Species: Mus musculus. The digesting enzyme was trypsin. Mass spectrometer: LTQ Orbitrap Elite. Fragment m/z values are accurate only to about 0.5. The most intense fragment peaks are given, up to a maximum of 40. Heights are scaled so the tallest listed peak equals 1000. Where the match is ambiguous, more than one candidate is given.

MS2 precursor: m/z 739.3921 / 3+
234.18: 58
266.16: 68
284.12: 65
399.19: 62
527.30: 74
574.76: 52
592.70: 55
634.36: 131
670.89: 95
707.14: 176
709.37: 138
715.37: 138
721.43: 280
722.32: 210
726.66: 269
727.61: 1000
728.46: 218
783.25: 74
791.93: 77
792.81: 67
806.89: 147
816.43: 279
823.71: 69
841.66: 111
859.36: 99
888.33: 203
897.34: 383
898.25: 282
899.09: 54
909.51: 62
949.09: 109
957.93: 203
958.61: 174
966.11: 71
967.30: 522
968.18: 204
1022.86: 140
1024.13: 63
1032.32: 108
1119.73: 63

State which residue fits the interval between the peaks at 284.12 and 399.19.
A gap of 115.07 fits aspartate (D), residue mass 115.03.

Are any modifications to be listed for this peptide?
Yes, the peptide bears a heavy SILAC label on K4, a heavy SILAC label on K17 and a heavy SILAC label on K20.

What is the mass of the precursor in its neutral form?
A neutral mass of 2215.154 Da follows from (m/z − 1.00728) × 3.

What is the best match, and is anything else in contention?
ATNK[Label:13C(6)15N(2)]YGTDHTSATLIVK[Label:13C(6)15N(2)]DEK[Label:13C(6)15N(2)]
Chance of being right: 99%

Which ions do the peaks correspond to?
967.30 is b18^2; 897.34 is y16^2; 816.43 is y15^2; 957.93 is b18-H2O^2; 806.89 is y15-H2O^2; 1022.86 is y18^2 or b19-H2O^2; 634.36 is y5; 841.66 is b16^2; 859.36 is b8; 791.93 is b15^2; 266.16 is y2-H2O; 284.12 is y2; 1119.73 is y10; 909.51 is b17^2; 399.19 is y3